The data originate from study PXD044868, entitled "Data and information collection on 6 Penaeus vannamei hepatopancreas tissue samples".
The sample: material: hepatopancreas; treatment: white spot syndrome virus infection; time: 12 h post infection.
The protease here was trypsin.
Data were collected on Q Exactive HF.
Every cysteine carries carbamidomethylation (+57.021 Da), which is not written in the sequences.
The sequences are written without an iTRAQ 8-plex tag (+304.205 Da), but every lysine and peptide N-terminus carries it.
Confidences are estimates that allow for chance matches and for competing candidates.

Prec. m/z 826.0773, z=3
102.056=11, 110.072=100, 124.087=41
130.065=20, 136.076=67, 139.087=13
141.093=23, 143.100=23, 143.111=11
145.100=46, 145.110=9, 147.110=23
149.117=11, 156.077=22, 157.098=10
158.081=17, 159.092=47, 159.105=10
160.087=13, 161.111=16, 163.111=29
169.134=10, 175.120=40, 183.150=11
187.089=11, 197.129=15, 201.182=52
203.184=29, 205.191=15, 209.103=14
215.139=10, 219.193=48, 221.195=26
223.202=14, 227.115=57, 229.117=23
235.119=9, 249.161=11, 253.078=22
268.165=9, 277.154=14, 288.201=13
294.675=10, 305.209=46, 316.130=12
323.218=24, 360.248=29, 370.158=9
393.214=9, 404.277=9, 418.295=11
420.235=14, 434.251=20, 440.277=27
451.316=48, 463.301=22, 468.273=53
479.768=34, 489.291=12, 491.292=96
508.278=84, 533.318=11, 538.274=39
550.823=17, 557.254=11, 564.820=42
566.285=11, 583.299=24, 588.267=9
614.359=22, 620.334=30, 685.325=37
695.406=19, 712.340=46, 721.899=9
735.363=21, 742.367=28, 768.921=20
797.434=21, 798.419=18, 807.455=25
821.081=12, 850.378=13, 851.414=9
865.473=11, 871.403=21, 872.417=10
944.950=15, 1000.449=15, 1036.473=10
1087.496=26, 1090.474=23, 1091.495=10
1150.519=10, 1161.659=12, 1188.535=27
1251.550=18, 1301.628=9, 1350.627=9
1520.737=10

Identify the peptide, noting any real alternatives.
1. WPPPTYELTSEEGFPHER (0.99)

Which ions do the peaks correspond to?
102.056 is imm. E | 110.072 is imm. H | 136.076 is imm. Y | 159.092 is imm. W | 175.120 is y_1+ | 393.214 is int PPPT | 463.301 is a_1+ | 491.292 is b_1+ | 538.274 is y_4+ | 588.267 is int PPTYE | 685.325 is int PPPTYE | 742.367 is y_6+ | 865.473 is b_5-H2O+ | 871.403 is y_7+ | 944.950 is y_16++ | 1000.449 is y_8+ | 1087.496 is y_9+ | 1188.535 is y_10+ | 1301.628 is y_11+

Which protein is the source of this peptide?
Interferon-inducible double stranded RNA-dependent protein kinase activator A (C7M84_014582, F5AW41), residues 143 to 160.

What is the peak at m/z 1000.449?
At m/z 1000.449 the ion is y_8+, which denotes the last 8 residues (EEGFPHER), charge 1+.

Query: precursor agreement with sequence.
Error +3.5 ppm vs. calculated m/z 826.0744.

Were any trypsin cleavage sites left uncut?
Zero missed sites.